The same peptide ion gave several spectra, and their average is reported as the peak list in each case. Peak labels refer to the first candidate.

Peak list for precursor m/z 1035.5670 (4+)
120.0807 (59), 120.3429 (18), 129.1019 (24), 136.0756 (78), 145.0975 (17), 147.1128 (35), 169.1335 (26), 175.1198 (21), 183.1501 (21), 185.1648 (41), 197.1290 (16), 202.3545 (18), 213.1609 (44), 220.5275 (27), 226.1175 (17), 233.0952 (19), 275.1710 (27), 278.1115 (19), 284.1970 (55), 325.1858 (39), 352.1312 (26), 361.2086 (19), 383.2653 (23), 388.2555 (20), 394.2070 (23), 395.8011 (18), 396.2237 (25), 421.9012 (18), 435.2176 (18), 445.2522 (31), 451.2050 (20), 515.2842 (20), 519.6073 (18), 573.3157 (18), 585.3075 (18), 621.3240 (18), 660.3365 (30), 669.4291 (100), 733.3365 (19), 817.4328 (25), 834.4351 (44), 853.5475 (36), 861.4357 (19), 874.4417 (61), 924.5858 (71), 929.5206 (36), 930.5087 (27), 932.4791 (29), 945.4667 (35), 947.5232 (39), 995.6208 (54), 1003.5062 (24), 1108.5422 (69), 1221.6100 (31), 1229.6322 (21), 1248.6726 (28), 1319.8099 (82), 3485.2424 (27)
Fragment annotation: 147.1128 = y1 | 275.1710 = y3 | 388.2555 = y4 | 669.4291 = y7 | 853.5475 = y9 | 924.5858 = y10 | 995.6208 = y11 | 1319.8099 = y14 | 621.3240 = b6 | 834.4351 = b8 | 947.5232 = b9 | 129.1019 = y1-H2O | 145.0975 = a2 | 169.1335 = internal-PV-CO | 185.1648 = internal-VL-CO | 197.1290 = internal-PV | 213.1609 = internal-VL | 325.1858 = internal-PVQ | 394.2070 = internal-PPAQ | 396.2237 = internal-PVQA | 435.2176 = internal-GYLT | 120.0807 = Imm-F | 136.0756 = Imm-Y
First choice: TAFSTLNVLPPAQLTNLNELGYLTM[+15.9949]TPVQAAALPAILAGK
Est. probability: 0.90
PTMs: oxidation on M25 | Formula: C188H308N46O56S | Cleavages seen: 11 of 39

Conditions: The sample comes from Escherichia coli. The spectra were recorded with HCD fragmentation.